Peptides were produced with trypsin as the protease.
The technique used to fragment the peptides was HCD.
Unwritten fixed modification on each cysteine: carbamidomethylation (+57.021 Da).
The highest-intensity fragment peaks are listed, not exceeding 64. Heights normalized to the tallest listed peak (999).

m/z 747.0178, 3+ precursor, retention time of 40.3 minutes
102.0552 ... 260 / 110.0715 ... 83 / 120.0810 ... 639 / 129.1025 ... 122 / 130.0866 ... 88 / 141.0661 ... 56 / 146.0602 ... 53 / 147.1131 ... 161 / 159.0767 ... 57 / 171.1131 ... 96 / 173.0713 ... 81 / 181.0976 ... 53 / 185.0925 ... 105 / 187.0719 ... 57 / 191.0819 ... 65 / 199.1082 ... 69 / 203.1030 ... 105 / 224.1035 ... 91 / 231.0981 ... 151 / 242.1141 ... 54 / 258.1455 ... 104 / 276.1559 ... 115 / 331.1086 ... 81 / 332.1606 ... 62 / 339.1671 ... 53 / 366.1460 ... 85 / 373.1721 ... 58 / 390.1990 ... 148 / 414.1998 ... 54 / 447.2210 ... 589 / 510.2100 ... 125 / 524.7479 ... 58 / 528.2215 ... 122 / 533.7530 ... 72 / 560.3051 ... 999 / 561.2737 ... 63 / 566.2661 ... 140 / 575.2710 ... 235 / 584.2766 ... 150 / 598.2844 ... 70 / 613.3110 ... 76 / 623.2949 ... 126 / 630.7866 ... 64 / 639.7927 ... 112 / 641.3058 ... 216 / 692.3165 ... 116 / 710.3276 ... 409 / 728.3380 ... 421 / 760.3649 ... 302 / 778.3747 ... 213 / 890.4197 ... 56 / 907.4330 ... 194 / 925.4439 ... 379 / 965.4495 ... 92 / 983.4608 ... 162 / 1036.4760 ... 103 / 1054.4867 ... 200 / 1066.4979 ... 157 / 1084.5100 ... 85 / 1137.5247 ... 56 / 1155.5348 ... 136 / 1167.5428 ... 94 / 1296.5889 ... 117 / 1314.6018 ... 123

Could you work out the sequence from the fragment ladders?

From precursor m/z 747.0178 and charge 3+, the neutral mass comes to 2238.032 Da.

From the C-terminus, the y series, with water plus one proton (19.018) as its origin:
y1 147.1131: +128.0953 = K
y2 276.1559: +129.0428 = E
y3 390.1990: +114.0431 = N
y4 447.2210: +57.0220 = G
y5 560.3051: +113.0841 = L/I
y? 778.3747: +218.0696 = possibly A + M(+15.99), or M + S
y? 925.4439: +147.0692 = F
y? 1054.4867: +129.0428 = E
y? 1155.5348: +101.0481 = T
MH+ minus the last y ion: 1083.50 = a gap that this step does not resolve

The b-ion series, read from the N-terminus, with a start of 1.007 (one proton):
b? 187.0719: +186.0646 = possibly W, or A + D, or E + G
b? 528.2215: +341.1496 = a gap that this step does not resolve
b? 641.3058: +113.0843 = L/I
b? 728.3380: +87.0322 = S
b? 983.4608: +255.1228 = a gap that this step does not resolve
b? 1084.5100: +101.0492 = T
b? 1314.6018: +230.0918 = possibly E + T, or M + V

Result: [186.0646][341.1496]LS[255.1228]TTEF[218.0696]LGNEK, incomplete where a mass is shown. Any L could be I.

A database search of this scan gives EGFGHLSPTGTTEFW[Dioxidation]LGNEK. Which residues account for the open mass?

186.0646: EG, 186.064 by calculation
341.1496: FGH, 341.149 by calculation
255.1228: PTG, 255.122 by calculation
218.0696: W[Dioxidation], 218.069 by calculation
Total: 2238.023 Da calculated, 2238.032 Da from the precursor.

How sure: very likely
Assignments: 147.1131: y1; 276.1559: y2; 390.1990: y3; 447.2210: y4; 560.3051: y5; 778.3747: y6; 925.4439: y7; 1054.4867: y8; 1155.5348: y9; 187.0719: b2; 528.2215: b5; 641.3058: b6; 728.3380: b7; 983.4608: b10; 1084.5100: b11; 1314.6018: b13; 129.1025: y1-H2O; 130.0866: y1-NH3; 258.1455: y2-H2O; 373.1721: y3-NH3; 760.3649: y6-H2O; 907.4330: y7-H2O; 1036.4760: y8-H2O; 1137.5247: y9-H2O; 510.2100: b5-H2O; 623.2949: b6-H2O; 710.3276: b7-H2O; 965.4495: b10-H2O; 1066.4979: b11-H2O; 533.7530: b11-H2O++; 1167.5428: b12-H2O; 584.2766: b12-H2O++; 1296.5889: b13-H2O; 102.0552: a1; 159.0767: a2; 613.3110: a6; 171.1131: int. LG; 181.0976: int. PT-H2O; 185.0925: int. SP; 199.1082: int. PT; 203.1030: int. TT; 231.0981: int. TE; 332.1606: int. W[Dioxidation]L; 366.1460: int. FW[Dioxidation]; 414.1998: int. LGNE; 110.0715: imm(H); 120.0810: imm(F)